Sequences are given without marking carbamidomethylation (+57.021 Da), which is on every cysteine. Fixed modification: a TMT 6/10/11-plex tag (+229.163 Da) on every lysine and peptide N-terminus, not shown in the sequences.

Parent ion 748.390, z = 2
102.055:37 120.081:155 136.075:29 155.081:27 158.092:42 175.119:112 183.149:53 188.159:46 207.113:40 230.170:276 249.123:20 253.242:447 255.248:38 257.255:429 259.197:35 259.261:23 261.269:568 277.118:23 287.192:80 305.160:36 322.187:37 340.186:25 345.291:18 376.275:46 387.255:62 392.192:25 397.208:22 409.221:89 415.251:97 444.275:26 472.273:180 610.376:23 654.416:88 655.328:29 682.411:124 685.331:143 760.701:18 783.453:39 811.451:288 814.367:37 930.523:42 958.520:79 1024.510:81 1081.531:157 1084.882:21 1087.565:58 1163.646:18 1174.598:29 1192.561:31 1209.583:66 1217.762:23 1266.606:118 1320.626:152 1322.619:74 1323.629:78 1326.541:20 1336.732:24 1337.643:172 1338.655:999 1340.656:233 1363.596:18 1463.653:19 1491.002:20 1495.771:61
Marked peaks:
- 175.119: y1 +R
- 322.187: y2 +F
- 409.221: y3 +S
- 685.331: y5 +FE
- 814.367: y6 +E
- 1024.510: y8 +PI
- 1081.531: y9 +G
- 1209.583: y10 +Q
- 287.192: b1 +G
- 415.251: b2 +Q
- 472.273: b3 +G
- 682.411: b5 +PI
- 811.451: b6 +E
- 958.520: b7 +F
- 1087.565: b8 +E
- 1174.598: b9 +S
- 158.092: y1-NH3
- 305.160: y2-NH3
- 392.192: y3-NH3
- 1192.561: y10-NH3
- 259.197: a1
- 387.255: a2
- 444.275: a3
- 654.416: a5
- 783.453: a6
- 930.523: a7
- 1495.771: p
- 340.186: PIE internal
- 397.208: GPIE internal
- 102.055: E immonium
- 120.081: F immonium
- 230.170: cleaved tag
Interpretation: GQGPIEFESFR
Match confidence: very high
Formula: C65[13C]4H103N16[15N]O20 | Theoretical neutral mass: 1494.7670 Da | Source protein: Dynein axonemal heavy chain 7 (MGAL_10B016039, A0A8B6FCI2) | Organism: Mytilus galloprovincialis | Neutral mass: 1494.765 Da | Order taken from the database: P4-I5

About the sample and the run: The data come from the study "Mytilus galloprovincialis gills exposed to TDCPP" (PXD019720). Sample origin: Mytilus galloprovincialis. Sample details: run type: fraction series; material: gills; mixed conditions: control, solvent control (acetone) and TDCPP 10 µg/L at 7 and 28 days; extract: high pH reversed-phase peptide fraction; fraction: fraction 4. Digestion of the proteins employed trypsin. The instrument in this experiment was LTQ Orbitrap Elite.